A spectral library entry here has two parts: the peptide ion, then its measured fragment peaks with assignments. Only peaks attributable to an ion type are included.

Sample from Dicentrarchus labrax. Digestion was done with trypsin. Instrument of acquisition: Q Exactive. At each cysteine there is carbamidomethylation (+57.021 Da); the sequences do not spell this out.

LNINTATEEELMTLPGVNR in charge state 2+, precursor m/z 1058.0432
175.119	26 = y1
186.124	24 = internal-VN-CO
211.107	10 = b2-NH3
214.119	12 = internal-VN
228.134	31 = b2
525.279	11 = y5-NH3
542.304	100 = y5
655.387	25 = y6
756.436	21 = y7
887.476	22 = y8
1000.558	23 = y9
1129.605	18 = y10
1258.654	10 = y11
1259.660	12 = y11 isotope
1387.686	14 = y12
1488.734	35 = y13
1559.779	21 = y14
1774.874	9 = y16
Estimated probability: 99%

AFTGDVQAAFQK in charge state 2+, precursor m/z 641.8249
101.071	6 = imm. Q
120.081	100 = imm. F
129.102	8 = y1-H2O
130.086	6 = y1-NH3
131.082	3 = internal-TG-CO
147.113	10 = y1
159.076	6 = internal-TG
191.118	83 = a2
219.113	33 = b2
221.128	4 = internal-FT-CO
228.134	3 = internal-VQ
249.123	6 = internal-FT
256.092	5 = internal-TGD-H2O
257.161	7 = y2-H2O
258.145	12 = y2-NH3
271.140	3 = internal-QAA
274.103	21 = internal-TGD
275.171	10 = y2
276.134	8 = internal-FQ
320.160	6 = b3
373.169	3 = internal-TGDV
422.239	19 = y3
474.198	7 = b5-H2O
492.208	3 = b5
493.276	19 = y4
564.314	27 = y5
573.267	4 = b6-H2O
597.299	4 = y11-H2O++
675.345	12 = y6-NH3
692.372	18 = y6
772.363	3 = b8-H2O
791.439	15 = y7
906.467	9 = y8
963.489	21 = y9
1064.536	19 = y10
Estimated probability: 99%

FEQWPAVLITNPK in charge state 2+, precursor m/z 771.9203
120.081	61 = imm. F
129.103	21 = y1-H2O
130.086	16 = y1-NH3
141.102	11 = internal-PA-CO
147.113	16 = y1
159.092	32 = imm. W
169.097	14 = internal-PA
171.113	12 = internal-AV
244.166	22 = y2
249.123	37 = a2
268.165	12 = internal-PAV
277.118	36 = b2
358.209	8 = y3
381.249	18 = internal-PAVL
405.176	44 = b3
459.256	16 = y4
572.342	12 = y5
591.257	11 = b4
685.423	20 = y6
784.493	9 = y7
952.582	100 = y9
1138.656	13 = y10
Estimated probability: 99%

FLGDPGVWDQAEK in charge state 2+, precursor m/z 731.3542
120.081	96 = imm. F
129.102	15 = y1-H2O
130.086	4 = y1-NH3
147.113	7 = y1
155.081	9 = internal-PG
159.091	4 = imm. W
233.165	100 = a2
254.150	9 = internal-PGV
258.145	4 = y2-H2O
261.160	39 = b2
270.108	3 = internal-GDP
276.155	4 = y2
286.140	9 = internal-LGD
318.181	9 = b3
347.192	5 = y3
433.208	14 = b4
440.229	3 = internal-PGVW
457.241	4 = y4-H2O
458.224	6 = y4-NH3
475.251	12 = y4
515.253	16 = y9++
555.256	10 = internal-PGVWD
590.277	14 = y5
683.311	3 = internal-PGVWDQ
776.356	28 = y6
875.423	5 = y7
932.446	12 = y8
1011.488	3 = y9-H2O
1029.499	77 = y9
1201.547	16 = y11
Estimated probability: 99%

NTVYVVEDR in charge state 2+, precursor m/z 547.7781
84.045	17 = imm. E-H2O
87.056	13 = a1
88.040	33 = imm. D
102.055	18 = imm. E
136.076	70 = imm. Y
175.119	42 = y1
188.103	27 = a2
198.087	47 = b2-H2O
216.098	73 = b2
235.144	24 = internal-VY-CO
263.139	19 = internal-VY
290.146	21 = y2
297.156	34 = b3-H2O
315.166	20 = b3
518.257	36 = y4
617.324	50 = y5
780.387	100 = y6
879.451	25 = y7
Estimated probability: 99%